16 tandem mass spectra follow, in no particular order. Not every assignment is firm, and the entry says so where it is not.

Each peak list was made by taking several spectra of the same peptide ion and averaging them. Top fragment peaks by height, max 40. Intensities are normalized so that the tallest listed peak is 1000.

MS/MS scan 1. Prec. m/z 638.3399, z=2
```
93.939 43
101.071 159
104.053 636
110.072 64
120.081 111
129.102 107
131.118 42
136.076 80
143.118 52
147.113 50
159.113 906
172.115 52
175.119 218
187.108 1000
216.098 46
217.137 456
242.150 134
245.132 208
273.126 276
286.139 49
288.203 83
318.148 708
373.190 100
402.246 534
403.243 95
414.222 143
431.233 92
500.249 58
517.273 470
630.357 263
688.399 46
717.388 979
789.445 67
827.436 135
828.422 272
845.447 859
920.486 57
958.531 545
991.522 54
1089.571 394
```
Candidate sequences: {"SVMLQSLN(deam)NIR": "very likely", "SVMLQSLNN(deam)IR": "long shot"}
Localization is not certain.
Order not shown by the fragments: S1-V2
What each peak is (first sequence): 101.071 is immonium Q; 104.053 is immonium M; 159.113 is a2; 175.119 is y1; 187.108 is b2; 216.098 is internal QS; 217.137 is internal ML-CO; 242.150 is internal LQ; 245.132 is internal ML; 288.203 is y2; 318.148 is b3; 373.190 is internal MLQ; 402.246 is y3; 403.243 is a4; 414.222 is y7-H2O++; 431.233 is b4; 500.249 is y4-NH3; 517.273 is y4; 630.357 is y5; 717.388 is y6; 827.436 is y7-H2O; 828.422 is y7-NH3; 845.447 is y7; 958.531 is y8; 1089.571 is y9

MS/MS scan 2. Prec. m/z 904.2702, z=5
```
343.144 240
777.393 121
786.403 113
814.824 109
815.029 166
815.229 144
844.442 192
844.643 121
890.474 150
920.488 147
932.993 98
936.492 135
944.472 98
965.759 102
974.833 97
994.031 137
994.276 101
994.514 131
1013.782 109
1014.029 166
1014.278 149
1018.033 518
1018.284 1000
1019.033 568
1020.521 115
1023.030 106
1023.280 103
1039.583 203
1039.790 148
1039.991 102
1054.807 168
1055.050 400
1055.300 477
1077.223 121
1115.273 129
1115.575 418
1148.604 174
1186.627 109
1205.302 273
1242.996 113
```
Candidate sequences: {"STIFPNMIGLTIAVHN(deam)GRQHVPVFVTDEMVGHKLGEFAPTR": "likely", "STIFPN(deam)MIGLTIAVHNGRQHVPVFVTDEMVGHKLGEFAPTR": "long shot"}
Localization is not certain.
What each peak is (first sequence): 343.144 is internal PNM; 777.393 is y7; 786.403 is y14++; 890.474 is y8; 936.492 is y25+++; 974.833 is y26+++; 1018.033 is b19-NH3++; 1020.521 is y27+++; 1077.223 is y29+++; 1115.575 is y20++; 1148.604 is y31+++; 1205.302 is y33+++; 1242.996 is y34+++

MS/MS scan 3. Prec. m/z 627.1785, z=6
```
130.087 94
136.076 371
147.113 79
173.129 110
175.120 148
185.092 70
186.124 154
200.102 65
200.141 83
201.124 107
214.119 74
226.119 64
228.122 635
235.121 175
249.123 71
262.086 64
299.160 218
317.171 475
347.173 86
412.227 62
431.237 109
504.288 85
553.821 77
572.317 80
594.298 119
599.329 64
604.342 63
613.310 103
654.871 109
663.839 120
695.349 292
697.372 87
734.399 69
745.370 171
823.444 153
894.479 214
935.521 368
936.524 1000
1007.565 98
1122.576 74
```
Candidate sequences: {"TKPHVN(deam)VGTIGHVDHGKTTLTAAITTVLAKTYGGAAR": "very likely"}
Order not shown by the fragments: T1-I24, G33-A36
What each peak is: 136.076 is immonium Y; 175.120 is y1; 200.102 is internal GAA; 412.227 is y8++; 431.237 is y5; 504.288 is y10++; 553.821 is y11++; 594.298 is y6; 604.342 is y12++; 654.871 is y13++; 695.349 is y7; 823.444 is y8; 894.479 is y9; 1007.565 is y10

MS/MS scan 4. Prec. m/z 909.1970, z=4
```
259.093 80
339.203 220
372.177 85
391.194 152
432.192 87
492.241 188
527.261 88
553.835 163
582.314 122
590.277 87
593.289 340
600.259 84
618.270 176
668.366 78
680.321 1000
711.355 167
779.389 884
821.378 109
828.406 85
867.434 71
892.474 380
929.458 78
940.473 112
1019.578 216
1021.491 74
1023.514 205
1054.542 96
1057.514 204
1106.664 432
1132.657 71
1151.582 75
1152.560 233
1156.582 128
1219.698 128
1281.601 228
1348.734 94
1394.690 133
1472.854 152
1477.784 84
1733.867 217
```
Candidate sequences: {"TLGC(cam)WPLTGAVESN(deam)AQTLPEIIEEMLVSTTSER": "near certain"}
Order not shown by the fragments: T1-C4, P6-L7, G9-A10, E12-L18, P19-I21, S31-R33
What each peak is: 259.093 is internal EE; 372.177 is internal IEE; 391.194 is y3; 432.192 is b4; 492.241 is y4; 582.314 is internal PEIIE; 590.277 is a5; 593.289 is y5; 600.259 is b5-H2O; 618.270 is b5; 680.321 is y6; 711.355 is internal PEIIEE; 779.389 is y7; 828.406 is b7; 867.434 is y15++; 892.474 is y8; 929.458 is b8; 1023.514 is y9; 1057.514 is b10; 1152.560 is y10; 1156.582 is b11; 1281.601 is y11; 1394.690 is y12; 1733.867 is y15

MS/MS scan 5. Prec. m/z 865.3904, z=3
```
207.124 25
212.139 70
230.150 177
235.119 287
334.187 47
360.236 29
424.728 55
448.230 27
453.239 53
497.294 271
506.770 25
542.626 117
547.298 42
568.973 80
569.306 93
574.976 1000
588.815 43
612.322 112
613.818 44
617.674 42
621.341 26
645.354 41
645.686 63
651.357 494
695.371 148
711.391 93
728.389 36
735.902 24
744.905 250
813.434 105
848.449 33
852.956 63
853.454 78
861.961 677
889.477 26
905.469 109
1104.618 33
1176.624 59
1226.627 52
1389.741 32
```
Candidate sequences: {"TKPHVNVGTIGHVDHGKT(ph)T(ph)LT(ph)AA": "toss-up"}
What each peak is: 212.139 is b2-H2O; 230.150 is b2; 621.341 is b12++; 728.389 is b14++; 889.477 is b17++; 1104.618 is b11

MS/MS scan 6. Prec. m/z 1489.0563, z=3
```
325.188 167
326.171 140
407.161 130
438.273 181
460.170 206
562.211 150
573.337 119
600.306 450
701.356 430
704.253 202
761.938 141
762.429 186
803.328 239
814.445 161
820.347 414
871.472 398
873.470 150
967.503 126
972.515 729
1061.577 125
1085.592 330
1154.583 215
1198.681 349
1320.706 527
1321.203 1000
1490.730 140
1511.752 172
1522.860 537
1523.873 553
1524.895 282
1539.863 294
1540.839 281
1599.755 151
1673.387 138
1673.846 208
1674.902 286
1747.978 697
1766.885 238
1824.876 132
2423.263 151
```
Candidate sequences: {"TDNEFN(deam)VIGEPEVFYC(cam)KPADDYLPQPGAVLITGITPQEAR": "likely", "TDNEFNVIGEPEVFYC(cam)KPADDYLPQ(deam)PGAVLITGITPQEAR": "long shot"}
Localization is not certain.
What each peak is (first sequence): 325.188 is internal PGAV; 326.171 is internal PEV; 438.273 is internal PGAVL; 460.170 is b4; 562.211 is internal PADDY; 600.306 is y5; 701.356 is y6; 704.253 is b6-H2O; 761.938 is y15++; 762.429 is y15++ iso1; 803.328 is b7-H2O; 814.445 is y7; 871.472 is y8; 972.515 is y9; 1061.577 is y20-NH3++; 1085.592 is y10; 1154.583 is y22-NH3++; 1198.681 is y11; 1522.860 is y15; 1523.873 is y15 iso1; 1524.895 is y15 iso2; 1747.978 is y17

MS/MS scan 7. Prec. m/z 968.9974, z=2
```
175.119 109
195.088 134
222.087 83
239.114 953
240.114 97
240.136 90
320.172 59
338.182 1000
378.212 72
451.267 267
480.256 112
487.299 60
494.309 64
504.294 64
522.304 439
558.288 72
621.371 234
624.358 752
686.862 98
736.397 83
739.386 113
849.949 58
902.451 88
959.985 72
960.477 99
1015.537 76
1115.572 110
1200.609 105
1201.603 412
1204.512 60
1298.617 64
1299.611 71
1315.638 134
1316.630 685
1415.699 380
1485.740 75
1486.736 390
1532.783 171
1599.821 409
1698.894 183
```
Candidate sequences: {"THVLAVN(deam)GEIYN(deam)HQALR": "near certain"}
Order not shown by the fragments: T1-H2, G8-E9, Q14-L16
What each peak is: 175.119 is y1; 239.114 is b2; 240.114 is b2 iso1; 320.172 is b3-H2O; 338.182 is b3; 451.267 is b4; 487.299 is y4; 494.309 is a5; 504.294 is b5-H2O; 522.304 is b5; 621.371 is b6; 624.358 is y5; 736.397 is b7; 739.386 is y6; 849.949 is y15++; 902.451 is y7; 959.985 is parent-H2O++; 960.477 is parent-NH3++; 1015.537 is y8; 1201.603 is y10; 1298.617 is y11-H2O; 1299.611 is y11-NH3; 1316.630 is y11; 1415.699 is y12; 1486.736 is y13; 1599.821 is y14; 1698.894 is y15

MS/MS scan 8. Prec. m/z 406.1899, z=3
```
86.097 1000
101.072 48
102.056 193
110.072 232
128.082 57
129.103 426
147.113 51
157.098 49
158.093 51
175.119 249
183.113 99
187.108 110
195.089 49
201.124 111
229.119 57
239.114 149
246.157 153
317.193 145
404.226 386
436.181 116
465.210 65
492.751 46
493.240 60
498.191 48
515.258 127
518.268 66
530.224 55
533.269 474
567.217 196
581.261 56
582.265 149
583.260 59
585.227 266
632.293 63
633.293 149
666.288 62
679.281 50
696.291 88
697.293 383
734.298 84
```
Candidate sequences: {"THGSDSVESAAR": "near certain"}
Order not shown by the fragments: T1-H2, G3-D5
What each peak is: 102.056 is immonium E; 110.072 is immonium H; 158.093 is y1-NH3; 175.119 is y1; 187.108 is internal SV; 195.089 is internal HG; 201.124 is internal VE-CO; 229.119 is internal VE; 239.114 is b2; 246.157 is y2; 317.193 is y3; 404.226 is y4; 498.191 is b5; 515.258 is y5-H2O; 533.269 is y5; 567.217 is b6-H2O; 585.227 is b6; 666.288 is b7-H2O

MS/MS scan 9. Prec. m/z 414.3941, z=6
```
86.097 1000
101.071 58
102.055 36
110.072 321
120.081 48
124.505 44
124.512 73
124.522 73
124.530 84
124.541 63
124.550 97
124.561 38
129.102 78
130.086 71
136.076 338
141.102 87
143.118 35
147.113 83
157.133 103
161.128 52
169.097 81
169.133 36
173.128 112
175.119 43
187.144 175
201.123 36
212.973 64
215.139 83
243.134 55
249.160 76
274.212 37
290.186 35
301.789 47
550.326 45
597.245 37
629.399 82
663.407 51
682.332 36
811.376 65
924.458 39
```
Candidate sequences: {"TLC(cam)LHEGIIPALESSHALAHALK": "toss-up"}
What each peak is: 86.097 is immonium L/I; 102.055 is immonium E; 110.072 is immonium H; 129.102 is y1-H2O; 130.086 is y1-NH3; 141.102 is internal PA-CO; 147.113 is y1; 169.097 is internal PA; 187.144 is a2; 215.139 is b2; 243.134 is internal LE; 811.376 is b7; 924.458 is b8

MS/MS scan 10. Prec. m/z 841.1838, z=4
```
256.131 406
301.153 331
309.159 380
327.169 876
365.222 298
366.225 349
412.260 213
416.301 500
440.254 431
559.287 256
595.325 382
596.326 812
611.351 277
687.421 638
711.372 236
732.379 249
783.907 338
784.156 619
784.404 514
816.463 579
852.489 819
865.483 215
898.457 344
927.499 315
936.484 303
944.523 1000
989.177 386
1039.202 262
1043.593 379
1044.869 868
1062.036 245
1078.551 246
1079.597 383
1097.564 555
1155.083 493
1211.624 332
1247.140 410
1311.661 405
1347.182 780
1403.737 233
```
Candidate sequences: {"TKPASAIAEAIDAGQRQFGENYVQEGVDKIR": "near certain"}
Order not shown by the fragments: T1-K2, P3-I7, G14-N21, G26-D28, K29-R31
What each peak is: 256.131 is internal PAS; 327.169 is internal PASA; 416.301 is y3; 440.254 is internal PASAI; 595.325 is y10-NH3++; 687.421 is y6; 783.907 is y29++++; 784.156 is y29++++ iso1; 784.404 is y29++++ iso2; 816.463 is y7; 898.457 is y24+++; 927.499 is y8-NH3; 944.523 is y8; 1043.593 is y9; 1044.869 is y29+++; 1062.036 is y18++; 1078.551 is b21++; 1097.564 is y19++; 1155.083 is y20++; 1211.624 is y21++; 1247.140 is y22++; 1311.661 is y23++; 1347.182 is y24++

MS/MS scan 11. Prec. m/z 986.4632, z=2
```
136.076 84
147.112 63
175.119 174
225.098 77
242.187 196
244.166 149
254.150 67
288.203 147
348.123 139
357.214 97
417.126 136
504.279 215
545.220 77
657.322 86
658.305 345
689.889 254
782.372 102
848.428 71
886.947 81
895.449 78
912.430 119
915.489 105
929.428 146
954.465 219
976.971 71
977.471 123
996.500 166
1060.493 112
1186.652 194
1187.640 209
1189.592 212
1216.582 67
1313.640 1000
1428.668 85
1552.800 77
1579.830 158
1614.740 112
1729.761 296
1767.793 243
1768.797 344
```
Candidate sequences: {"TMDIGGDKELPYM(ox)NFPK": "very likely"}
Order not shown by the fragments: T1-D3, I4-L10, P11-F15
What each peak is: 136.076 is immonium Y; 147.112 is y1; 244.166 is y2; 348.123 is b3; 848.428 is y7-CH4SO; 912.430 is y7; 954.465 is parent-CH4SO++; 977.471 is parent-H2O++; 1060.493 is b10

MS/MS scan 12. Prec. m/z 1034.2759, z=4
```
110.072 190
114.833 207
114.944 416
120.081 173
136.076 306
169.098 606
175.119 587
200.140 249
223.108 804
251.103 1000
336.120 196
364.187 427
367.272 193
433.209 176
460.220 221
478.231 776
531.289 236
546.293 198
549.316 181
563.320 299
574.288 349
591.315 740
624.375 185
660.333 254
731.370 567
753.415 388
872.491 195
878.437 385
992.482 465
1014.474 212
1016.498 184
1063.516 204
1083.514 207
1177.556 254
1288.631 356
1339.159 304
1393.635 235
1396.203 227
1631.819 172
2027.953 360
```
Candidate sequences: {"SYLNIPAIISAAEITGAVAIHPGYGFLSEN(deam)ANFAEQVER": "toss-up", "SYLN(deam)IPAIISAAEITGAVAIHPGYGFLSENANFAEQVER": "long shot"}
Localization is not certain.
What each peak is (first sequence): 110.072 is immonium H; 120.081 is immonium F; 136.076 is immonium Y; 169.098 is internal PA; 175.119 is y1; 223.108 is a2; 251.103 is b2; 364.187 is b3; 460.220 is b4-H2O; 478.231 is b4; 531.289 is y4; 563.320 is a5; 574.288 is b5-NH3; 591.315 is b5; 660.333 is y5; 731.370 is y6; 872.491 is b8; 878.437 is y7; 992.482 is y8; 1063.516 is y9; 1396.203 is y26++; 1631.819 is y31++

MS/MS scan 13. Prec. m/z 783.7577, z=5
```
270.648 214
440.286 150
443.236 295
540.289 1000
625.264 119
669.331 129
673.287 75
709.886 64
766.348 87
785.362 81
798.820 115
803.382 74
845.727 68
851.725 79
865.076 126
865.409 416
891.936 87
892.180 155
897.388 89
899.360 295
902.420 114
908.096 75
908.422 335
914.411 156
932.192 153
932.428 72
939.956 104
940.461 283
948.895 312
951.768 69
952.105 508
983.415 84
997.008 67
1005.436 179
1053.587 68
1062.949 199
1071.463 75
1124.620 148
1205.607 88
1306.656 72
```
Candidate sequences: {"TREGNDFYHEMTDSNVIDKVSLVYGQ(deam)MN(deam)EPPGNR": "very likely", "TREGNDFYHEMTDSN(deam)VIDKVSLVYGQMN(deam)EPPGNR": "long shot"}
Localization is not certain.
Order not shown by the fragments: T1-D6, F7-Y8, M11-D13, S14-N15, K19-N28, P31-R34
What each peak is (first sequence): 270.648 is y5++; 443.236 is y4; 540.289 is y5; 625.264 is b10++; 669.331 is y6; 673.287 is b6; 766.348 is y7-H2O; 798.820 is b13++; 897.388 is y8-H2O; 899.360 is b15++; 932.428 is y25+++; 948.895 is b16++; 983.415 is b8; 1005.436 is b17++; 1062.949 is b18++

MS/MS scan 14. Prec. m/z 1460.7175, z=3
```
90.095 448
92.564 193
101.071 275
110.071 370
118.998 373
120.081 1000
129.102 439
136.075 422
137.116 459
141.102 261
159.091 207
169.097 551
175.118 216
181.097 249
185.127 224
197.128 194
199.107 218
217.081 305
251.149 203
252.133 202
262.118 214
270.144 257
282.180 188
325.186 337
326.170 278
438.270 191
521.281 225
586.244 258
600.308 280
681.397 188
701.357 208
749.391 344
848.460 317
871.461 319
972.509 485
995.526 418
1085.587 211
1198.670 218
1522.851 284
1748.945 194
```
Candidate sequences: {"TDSEFNVIGEPEVFYCKPADDYLPQPGAVLITGITPQEAR": "very likely"}
Order not shown by the fragments: T1-D2, S3-Q25, P26-V29, G33-I34, Q37-A39
What each peak is: 101.071 is immonium Q; 120.081 is immonium F; 136.075 is immonium Y; 175.118 is y1; 217.081 is b2; 252.133 is y4++; 325.186 is internal PGAV; 326.170 is internal PEV; 438.270 is internal PGAVL; 600.308 is y5; 701.357 is y6; 871.461 is y8; 972.509 is y9; 1085.587 is y10; 1198.670 is y11; 1522.851 is y15

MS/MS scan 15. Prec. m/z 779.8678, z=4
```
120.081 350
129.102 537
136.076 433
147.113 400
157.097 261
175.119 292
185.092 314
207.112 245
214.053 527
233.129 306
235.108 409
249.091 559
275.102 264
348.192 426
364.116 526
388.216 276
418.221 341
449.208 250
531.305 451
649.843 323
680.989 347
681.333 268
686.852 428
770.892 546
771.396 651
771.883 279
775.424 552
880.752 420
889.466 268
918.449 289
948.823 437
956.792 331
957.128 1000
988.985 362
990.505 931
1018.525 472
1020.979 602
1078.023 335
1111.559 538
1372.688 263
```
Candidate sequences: {"TM(ox)DIGGDKELPYM(ox)NFPKEENPFLGWR": "very likely"}
Order not shown by the fragments: T1-M2, G5-L10, P11-F15, P16-E18, P21-F22, G24-W25
What each peak is: 120.081 is immonium F; 136.076 is immonium Y; 175.119 is y1; 185.092 is b2-CH4SO; 249.091 is b2; 364.116 is b3; 388.216 is y6++; 418.221 is y3; 531.305 is y4; 680.989 is y16+++; 681.333 is y16+++ iso1; 686.852 is y11++; 775.424 is y6; 880.752 is y22+++; 889.466 is y7; 918.449 is y23+++; 956.792 is y24+++; 957.128 is y24+++ iso1; 988.985 is y16-CH4SO++; 1018.525 is y8; 1020.979 is y16++; 1372.688 is y11

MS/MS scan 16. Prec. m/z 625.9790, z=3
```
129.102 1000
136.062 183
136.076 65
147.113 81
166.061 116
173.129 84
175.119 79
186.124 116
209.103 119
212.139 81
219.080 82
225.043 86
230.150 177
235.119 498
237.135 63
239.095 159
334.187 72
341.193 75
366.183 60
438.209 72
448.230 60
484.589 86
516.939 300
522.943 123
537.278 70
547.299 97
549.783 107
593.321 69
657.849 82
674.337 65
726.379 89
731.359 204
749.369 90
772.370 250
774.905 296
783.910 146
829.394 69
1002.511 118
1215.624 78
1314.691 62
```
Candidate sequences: {"TKPHVNVGTIGH(ph)VDHGK": "toss-up"}
What each peak is: 129.102 is y1-H2O; 147.113 is y1; 186.124 is y2-H2O; 212.139 is b2-H2O; 230.150 is b2; 341.193 is y3; 438.209 is y4-H2O; 537.278 is y5-H2O; 593.321 is parent-H3PO4+++

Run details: Organism: Escherichia coli. The method of fragmentation was HCD.